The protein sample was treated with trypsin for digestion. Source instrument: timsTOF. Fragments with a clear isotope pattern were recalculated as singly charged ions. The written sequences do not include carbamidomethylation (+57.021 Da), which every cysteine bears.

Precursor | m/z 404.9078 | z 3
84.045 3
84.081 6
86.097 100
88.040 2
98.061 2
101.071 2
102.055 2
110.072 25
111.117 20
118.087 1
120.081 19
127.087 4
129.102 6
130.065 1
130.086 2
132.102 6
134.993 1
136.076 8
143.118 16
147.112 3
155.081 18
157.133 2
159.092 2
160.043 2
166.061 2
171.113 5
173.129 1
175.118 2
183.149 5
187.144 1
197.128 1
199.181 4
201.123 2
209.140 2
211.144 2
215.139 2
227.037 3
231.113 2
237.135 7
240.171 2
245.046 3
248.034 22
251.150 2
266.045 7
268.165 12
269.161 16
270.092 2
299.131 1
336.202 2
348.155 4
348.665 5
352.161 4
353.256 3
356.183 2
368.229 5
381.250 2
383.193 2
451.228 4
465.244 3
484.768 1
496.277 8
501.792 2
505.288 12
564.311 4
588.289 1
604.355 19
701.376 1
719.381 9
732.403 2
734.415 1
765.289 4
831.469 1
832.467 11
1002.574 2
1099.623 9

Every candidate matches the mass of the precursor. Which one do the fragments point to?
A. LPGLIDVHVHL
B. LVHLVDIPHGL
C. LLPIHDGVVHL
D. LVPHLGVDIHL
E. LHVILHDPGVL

Answer: A
Matched b and y ion counts: 13 for A, 2 for B, 4 for C, 4 for D and 3 for E.

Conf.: 0.99
Peaks accounted for:
mz,ion
86.097,imm(L/I)
88.040,imm(D)
110.072,imm(H)
127.087,PG-CO internal
132.102,y1
143.118,GL-CO internal
155.081,PG internal
171.113,GL internal
183.149,a2
209.140,VH-CO internal
211.144,b2
237.135,VH internal
240.171,a3
251.150,y2-H2O
268.165,b3
269.161,y2
336.202,VHV internal
352.161,DVH internal
353.256,a4
368.229,y3
381.250,b4
451.228,DVHV internal
465.244,IDVH internal
496.277,PGLID internal
501.792,y9^2+
505.288,y4
604.355,y5
701.376,y6-H2O
719.381,y6
832.467,y7
1002.574,y9
1099.623,y10